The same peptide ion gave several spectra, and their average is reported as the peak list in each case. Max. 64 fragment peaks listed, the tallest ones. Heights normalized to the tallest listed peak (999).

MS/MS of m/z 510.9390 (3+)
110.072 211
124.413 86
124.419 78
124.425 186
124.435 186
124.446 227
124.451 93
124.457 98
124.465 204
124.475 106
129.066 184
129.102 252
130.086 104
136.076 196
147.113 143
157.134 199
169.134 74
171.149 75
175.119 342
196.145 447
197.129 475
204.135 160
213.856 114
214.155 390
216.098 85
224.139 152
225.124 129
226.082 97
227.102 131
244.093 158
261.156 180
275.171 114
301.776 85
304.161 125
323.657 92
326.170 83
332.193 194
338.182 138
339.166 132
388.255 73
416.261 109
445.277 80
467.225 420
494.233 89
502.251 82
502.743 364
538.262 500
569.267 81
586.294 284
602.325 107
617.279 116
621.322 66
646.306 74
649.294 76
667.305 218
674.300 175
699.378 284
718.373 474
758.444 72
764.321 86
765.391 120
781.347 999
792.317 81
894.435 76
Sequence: GVH[Carbamidomethyl]EGHVAAEVIAGK
Posterior probability: 40%
Other contenders: GVHEGH[Carbamidomethyl]VAAEVIAGK (confidence 35%); GVHE[Carbamidomethyl]GHVAAEVIAGK (confidence 5%)
Taxon: Escherichia coli
Ion assignments for the leading candidate: y1 = 147.11; y2 = 204.14; y3 = 275.17; y4 = 388.26; y8 = 758.44; b6 = 674.30; y1-NH3 = 130.09; a2 = 129.10; a6 = 646.31; imm H = 110.07

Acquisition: Origin (species): Escherichia coli. Which fragmentation method? HCD.